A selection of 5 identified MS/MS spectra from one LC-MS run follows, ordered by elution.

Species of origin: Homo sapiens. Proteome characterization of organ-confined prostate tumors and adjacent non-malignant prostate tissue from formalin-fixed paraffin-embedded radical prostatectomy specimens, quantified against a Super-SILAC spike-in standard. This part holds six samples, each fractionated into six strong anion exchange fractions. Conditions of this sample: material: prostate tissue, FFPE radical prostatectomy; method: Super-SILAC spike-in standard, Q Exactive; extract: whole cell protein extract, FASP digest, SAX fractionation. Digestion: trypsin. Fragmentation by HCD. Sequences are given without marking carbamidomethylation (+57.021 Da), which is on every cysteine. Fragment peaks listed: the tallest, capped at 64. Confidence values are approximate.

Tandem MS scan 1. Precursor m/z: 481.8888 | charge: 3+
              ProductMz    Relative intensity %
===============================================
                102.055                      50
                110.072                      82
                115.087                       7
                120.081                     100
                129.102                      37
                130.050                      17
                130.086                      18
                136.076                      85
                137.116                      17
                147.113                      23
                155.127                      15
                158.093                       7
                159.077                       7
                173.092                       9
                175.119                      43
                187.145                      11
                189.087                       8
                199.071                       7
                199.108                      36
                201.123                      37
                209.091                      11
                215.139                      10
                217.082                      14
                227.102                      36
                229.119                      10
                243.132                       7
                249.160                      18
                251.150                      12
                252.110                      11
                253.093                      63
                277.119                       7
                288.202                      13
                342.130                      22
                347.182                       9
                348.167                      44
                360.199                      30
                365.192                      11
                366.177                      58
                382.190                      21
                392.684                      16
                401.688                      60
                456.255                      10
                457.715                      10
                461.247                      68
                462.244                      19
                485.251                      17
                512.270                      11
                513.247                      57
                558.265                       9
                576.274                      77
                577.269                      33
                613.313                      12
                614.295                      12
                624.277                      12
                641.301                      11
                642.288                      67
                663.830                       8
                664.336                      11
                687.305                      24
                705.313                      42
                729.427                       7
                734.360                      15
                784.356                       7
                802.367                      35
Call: HN[+0.9840]LFEPEDTGQR (high, 99%)
Order not shown by the fragments: H1-N2, G10-Q11
Annotated peaks:
102.06 → immonium E
110.07 → immonium H
120.08 → immonium F
158.09 → y1-17
159.08 → int(TG)
175.12 → y1
189.09 → int(DT-28)
199.07 → int(DT-18)
199.11 → int(EP-28)
201.12 → int(N[+0.9840]L-28)
209.09 → int(EP-18)
217.08 → int(DT)
227.10 → int(EP)
229.12 → int(N[+0.9840]L)
253.09 → b2
277.12 → int(FE)
342.13 → int(PED)
348.17 → b3-18
360.20 → y3
366.18 → b3
392.68 → y7-18(2+)
401.69 → y7(2+)
461.25 → y4
485.25 → a4
513.25 → b4
558.27 → y5-18
576.27 → y5
614.30 → a5
624.28 → b5-18
642.29 → b5
687.31 → y6-18
705.31 → y6
784.36 → y7-18
802.37 → y7

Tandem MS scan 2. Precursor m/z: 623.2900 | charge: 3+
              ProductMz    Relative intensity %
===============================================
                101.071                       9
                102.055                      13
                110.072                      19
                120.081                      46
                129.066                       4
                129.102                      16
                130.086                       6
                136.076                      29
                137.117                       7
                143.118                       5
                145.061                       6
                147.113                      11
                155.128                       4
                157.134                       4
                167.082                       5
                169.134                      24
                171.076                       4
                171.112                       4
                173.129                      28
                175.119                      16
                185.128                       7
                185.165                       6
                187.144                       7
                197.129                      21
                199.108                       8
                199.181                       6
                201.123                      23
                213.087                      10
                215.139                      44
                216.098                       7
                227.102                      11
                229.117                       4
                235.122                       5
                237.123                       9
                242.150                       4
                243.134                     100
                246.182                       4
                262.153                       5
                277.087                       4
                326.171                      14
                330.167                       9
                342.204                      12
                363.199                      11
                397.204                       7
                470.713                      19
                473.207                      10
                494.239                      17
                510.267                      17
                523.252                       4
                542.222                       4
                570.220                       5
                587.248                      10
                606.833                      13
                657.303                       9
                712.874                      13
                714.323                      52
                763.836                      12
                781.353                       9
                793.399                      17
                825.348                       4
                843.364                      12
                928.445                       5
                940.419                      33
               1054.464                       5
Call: LEVPVEM[+15.9949]NPEGYMTSR (high, 99%)
Order not shown by the fragments: L1-E2, P4-M7
Annotated peaks:
102.06 → immonium E
136.08 → immonium Y
169.13 → int(VP-28)
175.12 → y1
197.13 → int(VP)
199.11 → int(PE-28)
201.12 → int(EV-28)
215.14 → a2
227.10 → int(PE)
229.12 → int(EV)
243.13 → b2
262.15 → y2
277.09 → int(EM[+15.9949])
326.17 → int(EVP)
342.20 → b3
363.20 → y3
470.71 → y8(2+)
473.21 → int(PVEM[+15.9949])
494.24 → y4
587.25 → int(PVEM[+15.9949]N)
657.30 → y5
714.32 → y6
763.84 → y13(2+)
843.36 → y7
928.45 → b8
940.42 → y8
1054.46 → y9

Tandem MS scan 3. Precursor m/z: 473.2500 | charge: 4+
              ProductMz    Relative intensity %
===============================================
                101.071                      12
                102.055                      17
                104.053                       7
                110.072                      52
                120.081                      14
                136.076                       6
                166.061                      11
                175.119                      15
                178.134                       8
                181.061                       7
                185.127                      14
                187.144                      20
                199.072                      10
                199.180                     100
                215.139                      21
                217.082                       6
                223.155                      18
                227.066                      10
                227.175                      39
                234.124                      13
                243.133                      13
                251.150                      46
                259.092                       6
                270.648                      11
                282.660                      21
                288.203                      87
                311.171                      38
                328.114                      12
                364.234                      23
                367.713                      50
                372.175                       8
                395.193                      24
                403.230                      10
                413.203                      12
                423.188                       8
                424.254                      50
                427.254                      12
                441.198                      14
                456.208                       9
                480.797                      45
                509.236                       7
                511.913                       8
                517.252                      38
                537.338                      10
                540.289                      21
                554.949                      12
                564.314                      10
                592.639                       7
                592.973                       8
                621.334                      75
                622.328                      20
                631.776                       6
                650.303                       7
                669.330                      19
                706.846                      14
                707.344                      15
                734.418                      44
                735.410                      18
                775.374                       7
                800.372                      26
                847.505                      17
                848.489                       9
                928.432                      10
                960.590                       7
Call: LLLHLEELQMEHDIR as its M+1 isotope (fairly high, 85%)
Order not shown by the fragments: none
Annotated peaks:
101.07 → immonium Q
102.06 → immonium E
104.05 → immonium M
110.07 → immonium H
175.12 → y1
199.18 → a2
227.18 → b2
270.65 → y4(2+)
288.20 → y2
364.23 → int(LLH)
372.18 → int(LEE)
403.23 → y3
456.21 → y7-17(2+)
509.24 → int(HLEE)
517.25 → y12(3+)
540.29 → y4
554.95 → y13(3+)
592.64 → y14(3+)
592.97 → y14(3+) M+1
650.30 → y10(2+)
669.33 → y5
706.85 → y11(2+)
707.34 → y11(2+) M+1
775.37 → y12(2+)
800.37 → y6
848.49 → b7
928.43 → y7

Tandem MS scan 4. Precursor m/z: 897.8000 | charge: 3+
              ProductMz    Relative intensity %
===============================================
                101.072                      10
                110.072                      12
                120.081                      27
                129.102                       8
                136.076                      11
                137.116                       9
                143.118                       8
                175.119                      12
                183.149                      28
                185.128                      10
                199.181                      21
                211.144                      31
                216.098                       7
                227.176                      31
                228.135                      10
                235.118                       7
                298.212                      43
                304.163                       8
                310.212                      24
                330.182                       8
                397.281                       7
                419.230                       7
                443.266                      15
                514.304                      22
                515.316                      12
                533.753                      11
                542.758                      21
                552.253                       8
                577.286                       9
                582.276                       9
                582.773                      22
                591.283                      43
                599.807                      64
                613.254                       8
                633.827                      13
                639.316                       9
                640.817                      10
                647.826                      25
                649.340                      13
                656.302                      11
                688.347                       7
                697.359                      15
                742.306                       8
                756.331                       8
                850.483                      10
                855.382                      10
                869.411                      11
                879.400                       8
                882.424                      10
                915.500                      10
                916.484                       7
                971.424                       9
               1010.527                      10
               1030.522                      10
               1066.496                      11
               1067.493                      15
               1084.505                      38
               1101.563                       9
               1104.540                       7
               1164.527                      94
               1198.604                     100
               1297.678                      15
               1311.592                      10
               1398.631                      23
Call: LPGDHSYVSQPLVVPADQQLEIER as its M+1 isotope (fairly high, 90%)
Order not shown by the fragments: L1-P2, G3-V8, S9-Q10, Q18-I22
Annotated peaks:
101.07 → immonium Q
110.07 → immonium H
136.08 → immonium Y
175.12 → y1
183.15 → a2
211.14 → b2
216.10 → int(SQ)
304.16 → y2
310.21 → int(PLV)
533.75 → b10-18(2+)
542.76 → b10(2+)
582.28 → b11-18(2+)
582.77 → b11-17(2+)
591.28 → b11(2+)
599.81 → y10(2+)
639.32 → b12-17(2+)
647.83 → b12(2+)
649.34 → y11(2+)
688.35 → b13-18(2+)
697.36 → b13(2+)
869.41 → b8
915.50 → y7
1030.52 → y8
1066.50 → b10-18
1067.49 → b10-17
1084.51 → b10
1101.56 → y9
1164.53 → b11-17
1198.60 → y10
1297.68 → y11

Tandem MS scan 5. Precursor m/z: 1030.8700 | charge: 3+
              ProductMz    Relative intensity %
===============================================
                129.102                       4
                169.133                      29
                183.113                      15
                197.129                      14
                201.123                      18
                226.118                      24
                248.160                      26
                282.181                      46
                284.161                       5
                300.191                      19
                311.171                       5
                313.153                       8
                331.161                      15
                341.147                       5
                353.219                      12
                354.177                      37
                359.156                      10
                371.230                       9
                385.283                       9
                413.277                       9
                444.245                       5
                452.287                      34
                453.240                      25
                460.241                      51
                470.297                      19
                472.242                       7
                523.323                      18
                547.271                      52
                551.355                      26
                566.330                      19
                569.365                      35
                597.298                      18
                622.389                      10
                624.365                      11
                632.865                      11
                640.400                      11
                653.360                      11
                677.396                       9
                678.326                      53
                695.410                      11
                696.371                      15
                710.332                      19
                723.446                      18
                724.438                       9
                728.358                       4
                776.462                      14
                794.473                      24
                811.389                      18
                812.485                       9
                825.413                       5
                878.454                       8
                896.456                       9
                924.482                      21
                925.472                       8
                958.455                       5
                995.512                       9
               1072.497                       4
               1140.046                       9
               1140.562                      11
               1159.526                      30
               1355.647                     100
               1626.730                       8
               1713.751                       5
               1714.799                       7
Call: VTVLGVATAPQQVLSN[+0.9840]GVPVSNFTYSPDTK (fairly high, 95%)
Order not shown by the fragments: V1-T2, T8-A9, P10-V18, P19-V20, P27-D28, T29-K30
Annotated peaks:
129.10 → y1-18
169.13 → int(VP-28)
183.11 → b2-18
197.13 → int(VP)
201.12 → b2
226.12 → int(PQ)
248.16 → y2
282.18 → b3-18
284.16 → int(PVS)
300.19 → b3
353.22 → int(GVPV)
354.18 → int(PQQ)
359.16 → int(SN[+0.9840]GV)
371.23 → int(TVLG)
385.28 → a4
413.28 → b4
452.29 → b5-18
460.24 → y4
470.30 → b5
547.27 → y5
551.36 → b6-18
566.33 → int(PQQVL)
569.37 → b6
622.39 → b7-18
640.40 → b7
653.36 → int(PQQVLS)
678.33 → y12(2+)
710.33 → y6
723.45 → b8-18
794.47 → b9-18
811.39 → y7
812.49 → b9
958.46 → y8
1072.50 → y9
1159.53 → y10
1355.65 → y12